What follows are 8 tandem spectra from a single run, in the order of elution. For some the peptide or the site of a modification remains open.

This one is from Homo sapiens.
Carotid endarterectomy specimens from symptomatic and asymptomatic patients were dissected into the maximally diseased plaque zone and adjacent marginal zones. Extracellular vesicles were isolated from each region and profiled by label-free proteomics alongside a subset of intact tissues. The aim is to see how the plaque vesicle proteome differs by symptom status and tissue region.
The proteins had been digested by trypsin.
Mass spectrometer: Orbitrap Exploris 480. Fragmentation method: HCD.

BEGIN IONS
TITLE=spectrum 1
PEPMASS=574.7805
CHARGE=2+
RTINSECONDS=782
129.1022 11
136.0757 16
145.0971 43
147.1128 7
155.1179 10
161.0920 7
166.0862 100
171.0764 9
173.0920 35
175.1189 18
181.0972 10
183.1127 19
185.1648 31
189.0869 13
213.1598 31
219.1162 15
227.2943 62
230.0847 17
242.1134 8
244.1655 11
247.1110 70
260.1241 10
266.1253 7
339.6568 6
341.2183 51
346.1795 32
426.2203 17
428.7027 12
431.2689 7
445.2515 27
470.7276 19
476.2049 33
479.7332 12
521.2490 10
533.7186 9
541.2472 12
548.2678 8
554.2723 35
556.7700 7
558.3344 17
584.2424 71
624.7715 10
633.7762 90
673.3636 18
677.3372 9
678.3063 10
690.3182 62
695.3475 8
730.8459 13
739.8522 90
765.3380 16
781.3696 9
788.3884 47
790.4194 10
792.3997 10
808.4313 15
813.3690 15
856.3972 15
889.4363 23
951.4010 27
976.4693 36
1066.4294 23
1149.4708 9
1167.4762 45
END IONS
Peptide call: TASTNNEGNLK
Match confidence: fairly high, 90%
Next best: none
Annotation:
y1-H2O 129.1022
a2 145.0971
y1 147.1128
b2 173.0920
b3-H2O 242.1134
b3 260.1241
y9-H2O^2+ 479.7332
y7 788.3884
y8 889.4363
y9 976.4693

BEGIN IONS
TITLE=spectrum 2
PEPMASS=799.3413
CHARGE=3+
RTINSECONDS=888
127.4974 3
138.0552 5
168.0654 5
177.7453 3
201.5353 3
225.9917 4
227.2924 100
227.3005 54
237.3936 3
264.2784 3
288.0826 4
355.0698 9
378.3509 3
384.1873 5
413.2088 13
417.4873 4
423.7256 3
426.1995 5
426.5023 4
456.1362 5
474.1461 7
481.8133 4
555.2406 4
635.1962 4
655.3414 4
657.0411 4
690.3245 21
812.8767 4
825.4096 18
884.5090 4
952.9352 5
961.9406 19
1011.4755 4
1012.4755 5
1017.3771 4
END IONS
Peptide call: GDDGEP(ox)GQTGSP(ox)GPTGEP(ox)GPSGPP(ox)GK
Match confidence: very low, 30%
Next best: none
Annotation:
b3 288.0826
y9^2+ 413.2088
internal P(ox)GPTG 426.1995
b5-H2O 456.1362
b5 474.1461
internal P(ox)GPTGE 555.2406
y7 655.3414
y15^2+ 690.3245
y18^2+ 812.8767
y9 825.4096
y21-H2O^2+ 952.9352
y21^2+ 961.9406
y11 1011.4755
y11 13C 1012.4755
b11 1017.3771

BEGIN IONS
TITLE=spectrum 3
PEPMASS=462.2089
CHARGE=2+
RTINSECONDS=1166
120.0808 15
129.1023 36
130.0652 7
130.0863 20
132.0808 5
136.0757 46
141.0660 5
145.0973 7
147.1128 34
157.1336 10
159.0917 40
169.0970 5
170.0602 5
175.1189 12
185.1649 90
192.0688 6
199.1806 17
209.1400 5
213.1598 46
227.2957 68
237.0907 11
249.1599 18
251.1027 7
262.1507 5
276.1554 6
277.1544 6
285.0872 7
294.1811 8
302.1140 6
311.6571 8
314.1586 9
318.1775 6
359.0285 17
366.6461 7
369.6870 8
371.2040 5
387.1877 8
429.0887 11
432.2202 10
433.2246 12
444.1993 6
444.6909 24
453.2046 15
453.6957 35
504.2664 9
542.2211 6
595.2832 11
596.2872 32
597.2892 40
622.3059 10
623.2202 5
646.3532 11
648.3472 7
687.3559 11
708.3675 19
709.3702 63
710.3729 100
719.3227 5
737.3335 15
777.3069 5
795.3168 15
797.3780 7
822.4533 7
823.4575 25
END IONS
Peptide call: WDNHSHK
Match confidence: low, 55%
Next best: none
Annotation:
y1-H2O 129.1023
y1-NH3 130.0863
y1 147.1128
imm W 159.0917
b2 302.1140
y5^2+ 311.6571
y3 371.2040
parent-H2O^2+ 453.2046
parent-NH3^2+ 453.6957
y5 622.3059
b5-NH3 623.2202
y6-H2O 719.3227
y6 737.3335
b6 777.3069

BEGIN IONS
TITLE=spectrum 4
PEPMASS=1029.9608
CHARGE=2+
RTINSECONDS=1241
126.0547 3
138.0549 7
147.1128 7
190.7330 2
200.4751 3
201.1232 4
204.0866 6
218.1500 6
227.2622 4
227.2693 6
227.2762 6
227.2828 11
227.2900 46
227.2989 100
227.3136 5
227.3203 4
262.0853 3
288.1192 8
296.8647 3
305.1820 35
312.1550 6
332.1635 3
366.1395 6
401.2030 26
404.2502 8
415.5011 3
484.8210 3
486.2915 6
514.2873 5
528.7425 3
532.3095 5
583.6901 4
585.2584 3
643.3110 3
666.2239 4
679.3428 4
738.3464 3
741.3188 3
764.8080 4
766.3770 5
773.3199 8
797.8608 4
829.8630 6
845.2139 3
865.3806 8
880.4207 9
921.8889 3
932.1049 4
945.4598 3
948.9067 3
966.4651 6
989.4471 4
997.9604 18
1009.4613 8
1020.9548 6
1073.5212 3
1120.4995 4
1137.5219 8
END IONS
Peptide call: ISEAIM(diox)NMQENSM(ox)QVSAK
Match confidence: medium, 75%
Next best: ISEAIMNM(diox)QENSM(ox)QVSAK [very low, 10%]
The fragments leave the site open.
Annotation, assuming the first:
y1 147.1128
b2 201.1232
y2 218.1500
internal SEA 288.1192
y3 305.1820
b3-H2O 312.1550
b4 401.2030
y4 404.2502
a5 486.2915
b5 514.2873
y5 532.3095
y6 679.3428
y13-CH4SO^2+ 741.3188
y13-NH3^2+ 764.8080
y7 766.3770
y13^2+ 773.3199
y14-CH4SO^2+ 797.8608
y14^2+ 829.8630
y15^2+ 865.3806
y8 880.4207
y9-CH4SO 945.4598
parent-CH4SO^2+ 997.9604
y9 1009.4613
parent-H2O^2+ 1020.9548
y10-CH4SO 1073.5212
y10-NH3 1120.4995
y10 1137.5219

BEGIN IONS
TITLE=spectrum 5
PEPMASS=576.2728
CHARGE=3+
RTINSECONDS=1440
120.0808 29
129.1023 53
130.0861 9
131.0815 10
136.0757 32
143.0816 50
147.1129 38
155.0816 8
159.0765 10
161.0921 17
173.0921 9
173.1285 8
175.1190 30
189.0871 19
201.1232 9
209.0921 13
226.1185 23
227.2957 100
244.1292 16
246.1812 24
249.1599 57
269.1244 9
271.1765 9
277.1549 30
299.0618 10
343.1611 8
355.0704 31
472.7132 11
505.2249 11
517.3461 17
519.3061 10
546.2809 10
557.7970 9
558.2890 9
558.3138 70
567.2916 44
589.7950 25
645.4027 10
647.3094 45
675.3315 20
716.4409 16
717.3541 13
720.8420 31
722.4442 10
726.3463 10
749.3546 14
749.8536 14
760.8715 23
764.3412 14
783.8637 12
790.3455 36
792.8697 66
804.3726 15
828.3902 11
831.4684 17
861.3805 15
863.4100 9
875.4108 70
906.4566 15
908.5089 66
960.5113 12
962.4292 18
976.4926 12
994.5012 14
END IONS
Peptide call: AASGFN(deam)AM(ox)EDAQTLRK
Match confidence: high, 99%
Next best: none
Annotation:
imm F 120.0808
y1-H2O 129.1023
y1-NH3 130.0861
b2 143.0816
y1 147.1129
b4-H2O 269.1244
y4 517.3461
y10-CH4SO^2+ 557.7970
y10^2+ 589.7950
y5 645.4027
y11^2+ 647.3094
y6 716.4409
y13-CH4SO^2+ 717.3541
y12^2+ 720.8420
y13^2+ 749.3546
y13^2+ 13C 749.8536
y14-CH4SO^2+ 760.8715
y14-H2O^2+ 783.8637
y14^2+ 792.8697
y15^2+ 828.3902
y7 831.4684
y8 960.5113

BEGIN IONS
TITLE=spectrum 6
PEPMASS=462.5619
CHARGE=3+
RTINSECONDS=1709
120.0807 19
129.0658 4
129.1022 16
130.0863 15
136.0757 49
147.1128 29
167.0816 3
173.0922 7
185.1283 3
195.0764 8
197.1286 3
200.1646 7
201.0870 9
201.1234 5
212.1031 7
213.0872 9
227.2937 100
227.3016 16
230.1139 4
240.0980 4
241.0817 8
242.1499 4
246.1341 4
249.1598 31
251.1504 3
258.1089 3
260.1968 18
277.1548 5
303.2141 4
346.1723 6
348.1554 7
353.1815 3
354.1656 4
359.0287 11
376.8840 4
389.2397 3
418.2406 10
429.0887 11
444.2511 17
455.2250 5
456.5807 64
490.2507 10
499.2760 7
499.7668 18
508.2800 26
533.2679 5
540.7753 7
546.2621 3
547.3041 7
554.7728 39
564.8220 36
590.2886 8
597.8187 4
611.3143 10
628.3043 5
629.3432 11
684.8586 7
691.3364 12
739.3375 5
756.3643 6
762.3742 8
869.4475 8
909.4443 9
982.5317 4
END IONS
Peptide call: YLAEFATGN(deam)DRK
Match confidence: high, 99%
Next best: none
Annotation:
imm F 120.0807
y1-H2O 129.1022
y1-NH3 130.0863
imm Y 136.0757
y1 147.1128
internal ATG-H2O 212.1031
internal ATG 230.1139
a2 249.1598
b2 277.1548
y2 303.2141
y6^2+ 346.1723
internal AEF 348.1554
y3 418.2406
y8^2+ 455.2250
y4 533.2679
y10-H2O^2+ 546.2621
y5 590.2886
y6 691.3364
y7 762.3742
y8 909.4443

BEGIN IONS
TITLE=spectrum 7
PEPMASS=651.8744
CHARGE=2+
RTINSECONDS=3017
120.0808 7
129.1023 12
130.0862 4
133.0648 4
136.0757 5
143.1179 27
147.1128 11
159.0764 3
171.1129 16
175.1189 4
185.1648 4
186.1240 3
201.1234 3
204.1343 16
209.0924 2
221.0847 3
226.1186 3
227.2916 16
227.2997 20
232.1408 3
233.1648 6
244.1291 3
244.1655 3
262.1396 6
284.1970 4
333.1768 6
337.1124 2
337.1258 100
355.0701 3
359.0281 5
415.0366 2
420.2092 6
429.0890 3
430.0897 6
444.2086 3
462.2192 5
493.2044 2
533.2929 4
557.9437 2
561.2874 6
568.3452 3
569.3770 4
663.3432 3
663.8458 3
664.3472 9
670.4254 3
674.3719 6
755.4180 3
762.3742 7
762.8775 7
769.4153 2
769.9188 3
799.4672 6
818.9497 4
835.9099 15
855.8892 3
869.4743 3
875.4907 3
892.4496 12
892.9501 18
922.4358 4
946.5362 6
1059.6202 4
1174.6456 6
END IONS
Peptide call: KN(deam)LFETPILAR
Match confidence: fairly high, 90%
Next best: none
Annotation:
imm F 120.0808
y1 175.1189
b2-H2O 226.1186
b2 244.1291
y5 569.3770
y6 670.4254
y7 799.4672
y8 946.5362
y9 1059.6202
y10 1174.6456

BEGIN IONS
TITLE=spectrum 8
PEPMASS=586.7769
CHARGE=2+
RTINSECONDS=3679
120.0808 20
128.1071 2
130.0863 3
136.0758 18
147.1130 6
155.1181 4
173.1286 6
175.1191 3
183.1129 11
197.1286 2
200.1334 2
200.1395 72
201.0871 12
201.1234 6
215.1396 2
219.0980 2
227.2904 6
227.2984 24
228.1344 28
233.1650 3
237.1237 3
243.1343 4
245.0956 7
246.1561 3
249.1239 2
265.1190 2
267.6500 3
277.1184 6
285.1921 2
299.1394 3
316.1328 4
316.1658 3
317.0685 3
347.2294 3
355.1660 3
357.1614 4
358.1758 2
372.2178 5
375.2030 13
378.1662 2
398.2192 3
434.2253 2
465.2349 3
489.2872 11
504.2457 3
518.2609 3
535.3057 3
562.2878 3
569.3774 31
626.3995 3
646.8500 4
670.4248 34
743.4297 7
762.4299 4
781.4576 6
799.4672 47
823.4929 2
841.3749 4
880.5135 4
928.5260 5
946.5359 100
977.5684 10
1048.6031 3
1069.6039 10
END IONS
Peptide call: YYDSLAQLEA
Match confidence: low, 50%
Next best: none
Annotation:
imm Y 136.0758
y2-H2O 201.0871
y2 219.0980
a2 299.1394
b7 841.3749